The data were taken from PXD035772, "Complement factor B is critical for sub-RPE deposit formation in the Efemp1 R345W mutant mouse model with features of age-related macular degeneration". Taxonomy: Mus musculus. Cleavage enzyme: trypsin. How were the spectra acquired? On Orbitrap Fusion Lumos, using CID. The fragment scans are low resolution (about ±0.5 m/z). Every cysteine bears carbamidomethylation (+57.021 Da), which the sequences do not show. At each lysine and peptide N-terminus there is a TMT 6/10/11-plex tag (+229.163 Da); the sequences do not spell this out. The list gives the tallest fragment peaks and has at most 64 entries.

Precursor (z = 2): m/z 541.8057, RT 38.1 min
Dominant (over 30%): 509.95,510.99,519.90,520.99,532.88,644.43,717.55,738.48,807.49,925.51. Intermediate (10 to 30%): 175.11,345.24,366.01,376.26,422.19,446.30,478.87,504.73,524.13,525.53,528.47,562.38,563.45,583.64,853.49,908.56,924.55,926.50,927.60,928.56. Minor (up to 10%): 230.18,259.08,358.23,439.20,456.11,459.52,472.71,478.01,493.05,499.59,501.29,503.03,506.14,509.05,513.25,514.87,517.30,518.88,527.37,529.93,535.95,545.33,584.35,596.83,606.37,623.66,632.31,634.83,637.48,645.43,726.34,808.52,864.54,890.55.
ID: DTVVYTR
Confidence in the match: 0.98
Monoisotopic mass: 1081.5971 Da
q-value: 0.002
Protein: Sciellin (Scel, Q9EQG3)
Taxon: Mus musculus
Measured neutral mass: 1081.597 Da
Fragment matches: 532.88 p-H2O++; 644.43 b4; 807.49 b5; 738.48 y6; 345.24 b1; 908.56 b6; 446.30 b2; 422.19 y3-NH3; 175.11 y1; 517.30 a3; 545.33 b3; 637.48 y5; 890.55 b6-H2O; 527.37 b3-H2O; 439.20 y3; 645.43 b4 M+1; 808.52 b5 M+1